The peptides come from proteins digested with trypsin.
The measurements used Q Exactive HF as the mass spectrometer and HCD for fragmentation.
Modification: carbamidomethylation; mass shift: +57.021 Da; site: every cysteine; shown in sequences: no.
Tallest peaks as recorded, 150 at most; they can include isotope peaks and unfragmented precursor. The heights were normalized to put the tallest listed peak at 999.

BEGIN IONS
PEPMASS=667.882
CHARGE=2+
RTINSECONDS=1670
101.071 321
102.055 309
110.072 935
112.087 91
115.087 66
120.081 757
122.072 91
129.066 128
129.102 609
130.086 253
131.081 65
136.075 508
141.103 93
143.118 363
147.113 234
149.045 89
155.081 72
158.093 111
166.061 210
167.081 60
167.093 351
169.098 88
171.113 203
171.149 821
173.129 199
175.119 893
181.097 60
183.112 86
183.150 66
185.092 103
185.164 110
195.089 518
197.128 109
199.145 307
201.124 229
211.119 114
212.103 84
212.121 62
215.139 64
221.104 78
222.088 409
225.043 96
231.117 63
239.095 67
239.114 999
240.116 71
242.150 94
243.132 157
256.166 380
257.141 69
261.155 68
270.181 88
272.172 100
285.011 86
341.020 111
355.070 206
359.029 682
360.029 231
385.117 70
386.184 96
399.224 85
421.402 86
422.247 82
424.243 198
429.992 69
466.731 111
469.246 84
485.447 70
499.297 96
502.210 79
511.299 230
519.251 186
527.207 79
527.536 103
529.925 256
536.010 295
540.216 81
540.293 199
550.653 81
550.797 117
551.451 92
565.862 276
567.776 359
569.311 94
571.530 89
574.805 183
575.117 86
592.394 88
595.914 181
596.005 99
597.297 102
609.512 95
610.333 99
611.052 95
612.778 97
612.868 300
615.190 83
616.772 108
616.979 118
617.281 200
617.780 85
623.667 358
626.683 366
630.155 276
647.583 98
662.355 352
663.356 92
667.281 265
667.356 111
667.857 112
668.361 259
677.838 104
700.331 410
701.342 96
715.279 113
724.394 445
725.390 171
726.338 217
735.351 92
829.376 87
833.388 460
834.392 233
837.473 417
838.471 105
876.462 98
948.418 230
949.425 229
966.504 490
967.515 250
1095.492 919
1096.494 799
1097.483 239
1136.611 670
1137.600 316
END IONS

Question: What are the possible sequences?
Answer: VVGLEINANHLR
Confidence in the match: firm
Alternative assignments: -

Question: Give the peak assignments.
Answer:
| m/z | ion |
|---|---|
| 110.072 | imm H |
| 175.119 | y1 |
| 171.149 | a2 |
| 1136.611 | y10 |
| 966.504 | y8 |
| 724.394 | y6 |
| 837.473 | y7 |
| 256.166 | b3 |
| 102.055 | imm E |
| 199.145 | b2 |
| 967.515 | y8 M+1 |
| 540.293 | y9^2 |
| 158.093 | y1-NH3 |
| 838.471 | y7 M+1 |
| 610.333 | y5 |
| 112.087 | imm R-NH3 |
| 270.181 | int. VGL |
| 399.224 | int. VGLE |

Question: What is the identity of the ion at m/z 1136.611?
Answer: That's y10 at m/z 1136.611, in other words the last 10 residues (GLEINANHLR), charge 1+.

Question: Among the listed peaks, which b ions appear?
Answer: b2 and b3.

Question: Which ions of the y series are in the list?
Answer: y1, y5, y6, y7, y8, y9 and y10.

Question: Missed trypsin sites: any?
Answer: No.